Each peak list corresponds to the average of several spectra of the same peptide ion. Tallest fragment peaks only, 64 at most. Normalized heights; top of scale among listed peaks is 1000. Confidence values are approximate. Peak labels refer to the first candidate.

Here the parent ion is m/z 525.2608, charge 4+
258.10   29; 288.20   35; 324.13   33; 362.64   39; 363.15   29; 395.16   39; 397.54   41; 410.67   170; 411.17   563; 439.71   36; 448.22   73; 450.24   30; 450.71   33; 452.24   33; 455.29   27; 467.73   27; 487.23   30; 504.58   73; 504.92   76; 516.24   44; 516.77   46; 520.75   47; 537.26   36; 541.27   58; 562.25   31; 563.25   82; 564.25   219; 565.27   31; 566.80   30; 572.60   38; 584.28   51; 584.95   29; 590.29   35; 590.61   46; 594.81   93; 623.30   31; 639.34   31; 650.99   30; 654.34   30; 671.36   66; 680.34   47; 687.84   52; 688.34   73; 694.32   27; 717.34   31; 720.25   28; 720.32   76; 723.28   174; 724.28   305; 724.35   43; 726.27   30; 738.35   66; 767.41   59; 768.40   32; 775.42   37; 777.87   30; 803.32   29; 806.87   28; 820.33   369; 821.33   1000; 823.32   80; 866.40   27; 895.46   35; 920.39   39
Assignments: 639.34: y(5), 767.41: y(6) +Q, 895.46: y(7) +Q, 516.77: y(8)²⁺ +H, 594.81: y(10)²⁺ +GV, 687.84: y(11)²⁺ +W, 504.58: y(12)³⁺ +H, 590.29: y(14)³⁺ +EQ, 623.30: y(15)³⁺ +V, 467.73: y(15)⁴⁺, 487.23: b(12)³⁺, 777.87: b(13)-H2O²⁺, 520.75: prec-H2O⁴⁺, 504.92: y(12)³⁺ isotope, 590.61: y(14)³⁺ isotope, 688.34: y(11)²⁺ isotope, 768.40: y(6) isotope
Rank 1: ETVEQHWGVHQQIHVDR
Estimated probability: 90%
Formula: C91H136N30O28
Backbone bonds with an ion: 9 of 16
Residues whose order the peaks leave open: E1-T2, E4-Q5, G8-V9, I13-R17

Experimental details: Sample origin: Zea mays. Fragmentation method: CID.